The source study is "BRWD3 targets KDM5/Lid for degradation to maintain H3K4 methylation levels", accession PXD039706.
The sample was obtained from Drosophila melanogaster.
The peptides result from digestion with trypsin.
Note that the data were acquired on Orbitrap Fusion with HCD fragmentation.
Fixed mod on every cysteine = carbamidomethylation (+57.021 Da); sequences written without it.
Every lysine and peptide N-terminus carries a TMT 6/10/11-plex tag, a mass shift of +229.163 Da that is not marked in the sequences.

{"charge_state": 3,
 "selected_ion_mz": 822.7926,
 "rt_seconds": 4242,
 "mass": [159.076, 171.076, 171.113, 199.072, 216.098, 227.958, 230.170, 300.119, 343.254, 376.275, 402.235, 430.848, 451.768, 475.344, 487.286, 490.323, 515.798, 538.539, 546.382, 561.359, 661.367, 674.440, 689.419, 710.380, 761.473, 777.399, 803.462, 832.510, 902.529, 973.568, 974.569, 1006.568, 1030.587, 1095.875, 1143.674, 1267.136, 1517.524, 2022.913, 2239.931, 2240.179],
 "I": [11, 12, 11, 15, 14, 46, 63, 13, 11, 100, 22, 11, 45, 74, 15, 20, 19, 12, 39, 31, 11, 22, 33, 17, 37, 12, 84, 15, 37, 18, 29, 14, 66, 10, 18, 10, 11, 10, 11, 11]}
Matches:
1) IFAQNVAGLSTESSASQAVK, 99%
Theoretical neutral mass: 2465.3531 Da
Matched intensity: 69%
Cleavages seen: 16 of 19
Protein match: Bent, isoform F (bt, D1YSG0)
Position in protein: 7619-7638
Neutral mass: 2465.356 Da
Peaks accounted for: 159.076 int. SA, 171.113 int. VA, 216.098 int. SQ, 230.170 cleaved tag, 343.254 b1, 376.275 y1, 475.344 y2, 490.323 b2, 546.382 y3, 561.359 b3, 674.440 y4, 689.419 b4, 710.380 y12-NH3++, 761.473 y5, 803.462 b5, 832.510 y6, 902.529 b6, 973.568 b7, 1006.568 y8, 1030.587 b8, 1143.674 b9